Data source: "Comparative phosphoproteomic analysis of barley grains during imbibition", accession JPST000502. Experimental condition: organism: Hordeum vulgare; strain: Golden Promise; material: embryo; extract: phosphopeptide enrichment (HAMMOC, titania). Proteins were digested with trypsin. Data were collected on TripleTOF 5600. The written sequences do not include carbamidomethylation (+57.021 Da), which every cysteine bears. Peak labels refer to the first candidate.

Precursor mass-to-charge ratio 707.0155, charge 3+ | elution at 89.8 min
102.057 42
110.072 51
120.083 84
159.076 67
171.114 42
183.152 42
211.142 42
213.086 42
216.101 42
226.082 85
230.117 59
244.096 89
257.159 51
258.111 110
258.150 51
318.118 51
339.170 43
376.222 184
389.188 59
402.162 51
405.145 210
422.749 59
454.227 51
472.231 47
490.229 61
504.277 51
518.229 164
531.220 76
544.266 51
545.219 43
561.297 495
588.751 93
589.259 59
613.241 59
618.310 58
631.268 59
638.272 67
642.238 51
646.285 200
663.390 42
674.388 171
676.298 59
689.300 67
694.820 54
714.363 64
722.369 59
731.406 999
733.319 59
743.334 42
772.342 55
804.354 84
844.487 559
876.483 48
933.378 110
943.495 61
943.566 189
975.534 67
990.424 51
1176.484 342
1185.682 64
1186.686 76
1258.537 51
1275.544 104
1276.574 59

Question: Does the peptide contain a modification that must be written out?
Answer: Yes. To report: oxidation on M4.

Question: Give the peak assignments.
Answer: 376.222: y3, 504.277: y4, 561.297: y5, 674.388: y6, 731.406: y7, 844.487: y8, 422.749: y8(2+), 943.566: y9, 258.111: b3, 405.145: b4, 518.229: b5, 646.285: b6, 733.319: b7, 804.354: b8, 1176.484: b11, 1275.544: b12, 257.159: y2-H2O, 544.266: y5-NH3, 454.227: b5-CH4SO, 1258.537: b12-NH3, 159.076: a2, 230.117: a3, 171.114: int(LG), 389.188: int(M(ox)LQ), 402.162: int(SAEN)

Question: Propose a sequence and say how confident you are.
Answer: DAAM(ox)LQSAENEVLGLGQTQK (99%)

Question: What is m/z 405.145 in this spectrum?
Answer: m/z 405.145 represents b4, namely the first 4 residues (DAAM), charge 1+.

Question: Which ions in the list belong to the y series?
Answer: y3, y4, y5, y6, y7, y8 and y9.

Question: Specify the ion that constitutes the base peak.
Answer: The peak at m/z 731.406 is the ion y7, which here means the last 7 residues (GLGQTQK), charge 1+.